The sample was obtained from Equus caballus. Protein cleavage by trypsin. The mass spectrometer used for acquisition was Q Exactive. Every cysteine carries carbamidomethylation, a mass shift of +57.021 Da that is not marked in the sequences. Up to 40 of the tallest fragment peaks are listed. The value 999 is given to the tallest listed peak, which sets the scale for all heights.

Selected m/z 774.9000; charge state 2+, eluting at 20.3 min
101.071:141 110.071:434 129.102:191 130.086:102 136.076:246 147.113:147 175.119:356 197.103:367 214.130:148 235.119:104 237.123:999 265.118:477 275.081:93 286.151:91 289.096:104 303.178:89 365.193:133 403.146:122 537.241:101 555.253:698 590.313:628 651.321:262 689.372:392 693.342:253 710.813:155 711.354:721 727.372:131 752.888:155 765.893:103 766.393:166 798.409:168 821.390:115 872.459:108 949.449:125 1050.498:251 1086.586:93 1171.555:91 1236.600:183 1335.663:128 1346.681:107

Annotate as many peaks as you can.
y1: 175.119
y2: 303.178
y7: 821.390
y8: 949.449
y9: 1050.498
y11: 1236.600
y12: 1335.663
b2: 214.130
b9: 872.459
b11: 1086.586
y2-17: 286.151
b2-17: 197.103
b8-17: 798.409
p-18^2+: 765.893
p-17^2+: 766.393
immonium Q: 101.071

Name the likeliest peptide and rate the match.
GRVSVTQSGLTCQR 0.99

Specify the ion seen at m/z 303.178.
What appears at m/z 303.178 is y2, namely the last 2 residues (QR), charge 1+.

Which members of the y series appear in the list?
y1, y2, y7, y8, y9, y11 and y12.